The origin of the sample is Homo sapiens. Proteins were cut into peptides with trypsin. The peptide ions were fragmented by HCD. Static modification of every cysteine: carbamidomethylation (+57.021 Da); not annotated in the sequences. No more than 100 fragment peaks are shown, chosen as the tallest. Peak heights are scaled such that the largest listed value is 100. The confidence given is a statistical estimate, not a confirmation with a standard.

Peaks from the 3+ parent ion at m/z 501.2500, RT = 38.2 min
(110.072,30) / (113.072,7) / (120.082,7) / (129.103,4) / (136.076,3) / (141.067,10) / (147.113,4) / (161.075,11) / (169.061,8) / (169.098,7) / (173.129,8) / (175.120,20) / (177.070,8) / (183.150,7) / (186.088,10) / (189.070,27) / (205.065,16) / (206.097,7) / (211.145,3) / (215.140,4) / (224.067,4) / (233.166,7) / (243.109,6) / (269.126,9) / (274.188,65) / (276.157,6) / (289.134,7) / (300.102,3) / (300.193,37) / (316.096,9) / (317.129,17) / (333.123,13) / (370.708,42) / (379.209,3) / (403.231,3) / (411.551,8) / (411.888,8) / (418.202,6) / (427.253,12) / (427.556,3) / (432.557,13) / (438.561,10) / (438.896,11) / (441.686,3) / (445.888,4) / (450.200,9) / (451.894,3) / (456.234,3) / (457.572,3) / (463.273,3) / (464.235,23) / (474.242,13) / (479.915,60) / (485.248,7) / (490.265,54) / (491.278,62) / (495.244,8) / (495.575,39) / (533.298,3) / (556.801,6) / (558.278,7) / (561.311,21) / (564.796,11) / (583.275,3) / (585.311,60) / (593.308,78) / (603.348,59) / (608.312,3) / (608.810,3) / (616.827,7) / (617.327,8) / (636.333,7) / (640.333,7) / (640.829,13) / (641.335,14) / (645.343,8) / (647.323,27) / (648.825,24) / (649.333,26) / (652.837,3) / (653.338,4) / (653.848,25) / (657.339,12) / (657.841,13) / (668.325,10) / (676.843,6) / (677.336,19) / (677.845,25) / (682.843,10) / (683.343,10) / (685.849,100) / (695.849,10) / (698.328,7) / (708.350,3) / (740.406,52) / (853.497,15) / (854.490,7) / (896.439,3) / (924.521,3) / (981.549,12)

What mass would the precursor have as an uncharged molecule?
M = (m/z − 1.00728) × 3 = 1500.728 Da.

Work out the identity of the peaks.
175.120 [y1 +R], 274.188 [y2 +V], 403.231 [y3 +E], 490.265 [y4 +S], 603.348 [y5 +L], 740.406 [y6 +H], 370.708 [y6++], 853.497 [y7 +I], 427.253 [y7++], 924.521 [y8 +A], 981.549 [y9 +G], 491.278 [y9++], 564.796 [y10++ +M(+15.99)], 593.308 [y11++ +G], 657.339 [y12++ +Q], 438.561 [y12+++], 685.849 [y13++ +G], 457.572 [y13+++], 189.070 [b2 +MG], 317.129 [b3 +Q], 450.200 [b9++], 561.311 [y11-CH4SO++], 648.825 [y12-NH3++], 653.848 [y13-CH4SO++], 676.843 [y13-H2O++], 677.336 [y13-NH3++], 300.102 [b3-NH3], 698.328 [b8-CH4SO], 441.686 [b9-NH3++], 161.075 [a2], 289.134 [a3], 479.915 [precursor-CH4SO+++], 495.244 [precursor-H2O+++], 495.575 [precursor-NH3+++], 177.070 [internal GM(+15.99)-CO], 186.088 [internal GQ], 205.065 [internal GM(+15.99)], 243.109 [internal GQG], 333.123 [internal QGM(+15.99)], 379.209 [internal GAIH], 110.072 [immonium H], 438.896 [y12+++ iso1], 657.841 [y12++ iso1]

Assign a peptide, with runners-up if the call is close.
MGQGM(+15.99)GAIHLSEVR
How sure: good, 95%